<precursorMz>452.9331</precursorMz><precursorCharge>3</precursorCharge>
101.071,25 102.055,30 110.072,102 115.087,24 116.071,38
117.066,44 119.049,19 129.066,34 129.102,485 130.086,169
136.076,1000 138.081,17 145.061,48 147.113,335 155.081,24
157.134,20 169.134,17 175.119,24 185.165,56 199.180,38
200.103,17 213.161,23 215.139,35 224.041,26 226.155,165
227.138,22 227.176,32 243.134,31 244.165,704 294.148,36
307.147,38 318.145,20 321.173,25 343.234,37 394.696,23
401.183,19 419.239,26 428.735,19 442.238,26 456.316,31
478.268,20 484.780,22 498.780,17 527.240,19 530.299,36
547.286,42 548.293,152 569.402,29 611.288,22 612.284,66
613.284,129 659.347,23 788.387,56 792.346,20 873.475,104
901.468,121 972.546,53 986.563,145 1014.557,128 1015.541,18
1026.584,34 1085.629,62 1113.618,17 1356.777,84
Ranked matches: {"SGTRKEELLVPK": "very high, 99%"}
Modified residues: none | Mass error: +0.2 ppm | Explained intensity: 56% | Backbone bonds with an ion: 8 of 11 | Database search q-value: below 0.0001 | From protein: Transcription termination factor Rho (rho, Q03222) | Location: 362-373 | Taxon: Bacillus subtilis
Labelled peaks: {"102.06": "Imm-E", "117.07": "a2", "129.10": "y1-H2O", "130.09": "y1-NH3", "145.06": "b2", "147.11": "y1", "226.16": "y2-H2O", "227.14": "y2-NH3", "244.17": "y2", "321.17": "b6-H2O(2+)", "343.23": "y3", "394.70": "b7(2+)", "442.24": "b8-H2O(2+)", "456.32": "y4", "498.78": "b9-H2O(2+)", "530.30": "b5", "569.40": "y5", "659.35": "b6", "788.39": "b7", "873.48": "a8", "901.47": "b8", "986.56": "a9", "1014.56": "b9", "1085.63": "a10", "1113.62": "b10", "1356.78": "precursor"}

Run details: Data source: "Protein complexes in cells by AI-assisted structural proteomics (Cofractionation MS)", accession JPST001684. Species of origin: Bacillus subtilis subsp. subtilis str. 168. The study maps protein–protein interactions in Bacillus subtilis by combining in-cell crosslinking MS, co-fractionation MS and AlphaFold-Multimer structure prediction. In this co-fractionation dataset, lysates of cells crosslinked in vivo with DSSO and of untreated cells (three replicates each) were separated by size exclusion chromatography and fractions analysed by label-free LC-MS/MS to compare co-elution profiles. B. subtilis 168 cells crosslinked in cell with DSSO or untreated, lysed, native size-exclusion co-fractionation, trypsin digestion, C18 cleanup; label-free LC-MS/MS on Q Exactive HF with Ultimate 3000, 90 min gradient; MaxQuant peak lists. Recorded for this sample: strain: 168. Proteolysis: trypsin.